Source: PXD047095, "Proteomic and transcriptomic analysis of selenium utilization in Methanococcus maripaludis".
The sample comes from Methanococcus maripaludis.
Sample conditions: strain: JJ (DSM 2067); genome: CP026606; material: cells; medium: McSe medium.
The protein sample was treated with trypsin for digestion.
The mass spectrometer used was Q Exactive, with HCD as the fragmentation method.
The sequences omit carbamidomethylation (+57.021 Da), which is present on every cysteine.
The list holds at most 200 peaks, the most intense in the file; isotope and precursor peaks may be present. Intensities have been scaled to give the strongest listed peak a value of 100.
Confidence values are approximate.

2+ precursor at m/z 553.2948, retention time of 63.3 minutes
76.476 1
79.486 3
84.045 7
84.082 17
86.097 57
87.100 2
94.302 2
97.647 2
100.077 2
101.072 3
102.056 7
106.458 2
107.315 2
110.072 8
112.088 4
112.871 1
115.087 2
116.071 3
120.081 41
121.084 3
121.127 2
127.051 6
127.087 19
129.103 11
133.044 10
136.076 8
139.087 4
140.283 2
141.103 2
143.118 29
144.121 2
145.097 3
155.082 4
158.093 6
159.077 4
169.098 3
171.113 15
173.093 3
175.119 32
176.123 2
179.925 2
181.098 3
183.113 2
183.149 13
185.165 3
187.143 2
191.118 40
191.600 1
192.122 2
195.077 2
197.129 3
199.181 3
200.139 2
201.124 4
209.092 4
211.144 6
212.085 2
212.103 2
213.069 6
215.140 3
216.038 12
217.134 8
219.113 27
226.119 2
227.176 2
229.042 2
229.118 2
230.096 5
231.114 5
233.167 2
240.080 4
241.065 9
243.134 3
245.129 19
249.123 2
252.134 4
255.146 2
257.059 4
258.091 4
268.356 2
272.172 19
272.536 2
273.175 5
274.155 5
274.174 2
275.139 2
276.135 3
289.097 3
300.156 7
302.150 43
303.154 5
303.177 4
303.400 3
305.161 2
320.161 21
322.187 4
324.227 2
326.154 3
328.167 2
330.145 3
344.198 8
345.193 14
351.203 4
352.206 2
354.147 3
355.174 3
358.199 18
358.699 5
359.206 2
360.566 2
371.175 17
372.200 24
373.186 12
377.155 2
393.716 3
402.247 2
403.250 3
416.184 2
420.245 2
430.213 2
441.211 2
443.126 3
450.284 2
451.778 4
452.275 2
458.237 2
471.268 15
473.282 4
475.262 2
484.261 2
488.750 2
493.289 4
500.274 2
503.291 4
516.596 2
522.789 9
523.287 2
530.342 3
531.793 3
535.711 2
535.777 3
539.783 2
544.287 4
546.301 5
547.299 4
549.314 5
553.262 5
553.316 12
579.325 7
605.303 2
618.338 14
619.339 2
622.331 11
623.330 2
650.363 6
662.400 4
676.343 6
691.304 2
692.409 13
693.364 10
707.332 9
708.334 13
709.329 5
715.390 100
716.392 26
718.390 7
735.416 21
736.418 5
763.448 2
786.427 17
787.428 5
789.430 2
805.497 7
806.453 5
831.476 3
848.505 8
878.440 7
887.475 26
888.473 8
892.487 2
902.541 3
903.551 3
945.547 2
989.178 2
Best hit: CPILEK(carb)FR, more likely than not
Neutral mass: 1104.575 Da
Labelled peaks: y1 (175.119), y2 (322.187), y3 (493.289), y4 (622.331), y5 (735.416), y6 (848.505), y7 (945.547), y7(2+) (473.282), b2 (258.091), b3 (371.175), b4 (484.261), y1-17 (158.093), y2-17 (305.161), y4-17 (605.303), y5-17 (718.390), y6-17 (831.476), b2-18 (240.080), a1 (133.044), a2 (230.096), prec-18(2+) (544.287), PIL internal (324.227), immonium E-18 (84.045), immonium L/I (86.097), immonium E (102.056), immonium R-17 (112.088), immonium F (120.081), immonium L/I M+1 (87.100), immonium F M+1 (121.084), y1 M+1 (176.123), y4 M+1 (623.330), y5 M+1 (736.418)